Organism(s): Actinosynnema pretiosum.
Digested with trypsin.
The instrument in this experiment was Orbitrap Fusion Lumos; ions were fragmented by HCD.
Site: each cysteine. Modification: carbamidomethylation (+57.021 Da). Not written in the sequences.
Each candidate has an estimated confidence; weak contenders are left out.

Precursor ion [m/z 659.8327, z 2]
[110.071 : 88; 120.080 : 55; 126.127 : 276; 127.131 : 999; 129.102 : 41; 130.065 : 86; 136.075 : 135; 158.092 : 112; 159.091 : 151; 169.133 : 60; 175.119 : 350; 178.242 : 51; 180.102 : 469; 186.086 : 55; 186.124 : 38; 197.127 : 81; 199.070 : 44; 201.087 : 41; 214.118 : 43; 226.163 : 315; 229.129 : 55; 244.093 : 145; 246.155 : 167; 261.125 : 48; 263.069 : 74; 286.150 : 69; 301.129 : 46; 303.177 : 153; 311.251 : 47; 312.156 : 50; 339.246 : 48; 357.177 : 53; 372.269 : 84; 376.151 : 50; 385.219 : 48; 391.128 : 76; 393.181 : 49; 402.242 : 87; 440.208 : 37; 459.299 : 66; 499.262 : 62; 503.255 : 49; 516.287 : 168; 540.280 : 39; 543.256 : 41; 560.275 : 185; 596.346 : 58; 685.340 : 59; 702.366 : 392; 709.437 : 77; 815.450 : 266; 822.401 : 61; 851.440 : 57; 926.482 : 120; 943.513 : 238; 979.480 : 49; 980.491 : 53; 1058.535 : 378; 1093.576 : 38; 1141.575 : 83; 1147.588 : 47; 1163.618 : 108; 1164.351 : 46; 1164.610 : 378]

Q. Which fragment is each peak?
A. 175.119 [y1 +R], 246.155 [y2 +A], 303.177 [y3 +G], 402.242 [y4 +V], 516.287 [y5 +N], 702.366 [y6 +W], 815.450 [y7 +L], 943.513 [y8 +Q], 1058.535 [y9 +D], 261.125 [b2 +IM(+15.99)], 376.151 [b3 +D], 158.092 [y1-NH3], 229.129 [y2-NH3], 286.150 [y3-NH3], 385.219 [y4-NH3], 499.262 [y5-NH3], 685.340 [y6-NH3], 926.482 [y8-NH3], 1141.575 [y10-CH4SO], 197.127 [b2-CH4SO], 312.156 [b3-CH4SO], 357.177 [int(DQL)], 391.128 [int(M(+15.99)DQ)], 543.256 [int(DQLW)], 159.091 [immonium W]

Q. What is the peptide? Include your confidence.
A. IM(+15.99)DQLWNVGAR, probability 0.99

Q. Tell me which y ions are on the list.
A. y1, y2, y3, y4, y5, y6, y7, y8 and y9.

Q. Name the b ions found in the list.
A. b2 and b3.